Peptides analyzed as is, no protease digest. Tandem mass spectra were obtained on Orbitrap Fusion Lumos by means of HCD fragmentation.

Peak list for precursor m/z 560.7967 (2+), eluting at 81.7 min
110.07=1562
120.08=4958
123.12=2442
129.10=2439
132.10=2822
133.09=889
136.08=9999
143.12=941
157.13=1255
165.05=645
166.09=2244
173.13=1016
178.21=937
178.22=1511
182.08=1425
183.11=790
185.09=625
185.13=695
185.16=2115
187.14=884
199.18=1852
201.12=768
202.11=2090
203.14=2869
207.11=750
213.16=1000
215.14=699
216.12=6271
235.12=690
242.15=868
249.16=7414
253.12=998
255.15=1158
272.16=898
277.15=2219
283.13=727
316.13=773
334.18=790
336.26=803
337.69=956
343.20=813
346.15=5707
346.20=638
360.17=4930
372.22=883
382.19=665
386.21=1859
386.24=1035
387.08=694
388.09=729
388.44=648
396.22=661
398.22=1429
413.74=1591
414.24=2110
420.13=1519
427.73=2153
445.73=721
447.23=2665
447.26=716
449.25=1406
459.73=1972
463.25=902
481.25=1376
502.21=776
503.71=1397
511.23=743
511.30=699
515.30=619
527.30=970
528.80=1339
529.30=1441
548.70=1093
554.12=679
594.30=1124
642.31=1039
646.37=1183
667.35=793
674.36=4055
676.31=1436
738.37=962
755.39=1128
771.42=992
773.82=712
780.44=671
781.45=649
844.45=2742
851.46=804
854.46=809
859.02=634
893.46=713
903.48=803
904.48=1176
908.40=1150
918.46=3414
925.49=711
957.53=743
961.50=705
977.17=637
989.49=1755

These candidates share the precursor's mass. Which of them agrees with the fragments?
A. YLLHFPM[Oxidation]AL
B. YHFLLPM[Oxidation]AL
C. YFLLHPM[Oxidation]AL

A - YLLHFPM[Oxidation]AL. Matched fragment ions of the b and y series: 14 for A, 11 for B and 11 for C.

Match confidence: 99%
Explained peaks:
mz,ion
136.08,imm. Y
249.16,a_2
120.08,imm. F
674.36,b_5
918.46,b_7
203.14,y_2
132.10,y_1
447.23,y_4
277.15,b_2
459.73,b_7²⁺
386.21,b_6²⁺
989.49,b_8
110.07,imm. H
529.30,parent-CH4SO²⁺+i
398.22,int LHF
528.80,parent-CH4SO²⁺
646.37,a_5
255.15,b_4-H2O²⁺
594.30,y_5
771.42,b_6
527.30,b_4
337.69,b_5²⁺
854.46,b_7-CH4SO
667.35,y_6-CH4SO
316.13,int PM[Oxidation]A
957.53,y_8
925.49,b_8-CH4SO
961.50,a_8
511.30,int LLHF
185.13,y_2-H2O
780.44,y_7-CH4SO
382.19,int HFP